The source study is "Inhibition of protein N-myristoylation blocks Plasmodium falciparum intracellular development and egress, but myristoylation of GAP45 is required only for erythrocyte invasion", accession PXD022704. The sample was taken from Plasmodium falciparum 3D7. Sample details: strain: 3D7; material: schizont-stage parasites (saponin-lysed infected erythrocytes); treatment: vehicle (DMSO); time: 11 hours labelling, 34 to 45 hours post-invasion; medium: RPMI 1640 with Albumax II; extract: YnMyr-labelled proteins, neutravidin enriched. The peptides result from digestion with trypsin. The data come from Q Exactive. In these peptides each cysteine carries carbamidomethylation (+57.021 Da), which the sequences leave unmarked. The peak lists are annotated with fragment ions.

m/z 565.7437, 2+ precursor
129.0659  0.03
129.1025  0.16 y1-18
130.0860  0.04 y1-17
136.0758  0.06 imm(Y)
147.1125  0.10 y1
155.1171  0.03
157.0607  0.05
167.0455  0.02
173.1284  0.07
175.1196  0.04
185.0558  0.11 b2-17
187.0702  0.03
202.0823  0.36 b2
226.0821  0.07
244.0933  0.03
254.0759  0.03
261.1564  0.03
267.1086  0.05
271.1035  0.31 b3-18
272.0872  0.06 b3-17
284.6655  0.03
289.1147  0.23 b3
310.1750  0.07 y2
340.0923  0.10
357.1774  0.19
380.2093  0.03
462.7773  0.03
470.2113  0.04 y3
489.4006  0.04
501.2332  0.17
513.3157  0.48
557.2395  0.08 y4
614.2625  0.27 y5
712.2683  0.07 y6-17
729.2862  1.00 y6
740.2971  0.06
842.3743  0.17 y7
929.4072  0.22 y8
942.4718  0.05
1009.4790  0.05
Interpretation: SNSLN[Deamidated]GSCYK - secure
Mods: deamidation on N5 | Elemental formula: C45H71N13O19S | Calculated mass: 1129.4710 Da | Bond coverage: 8 of 9 | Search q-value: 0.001 | Protein: Inner membrane complex protein (PF3D7_1345600, A0A5K1K8Y1) | Protein positions: 96-105 | Organism: Plasmodium falciparum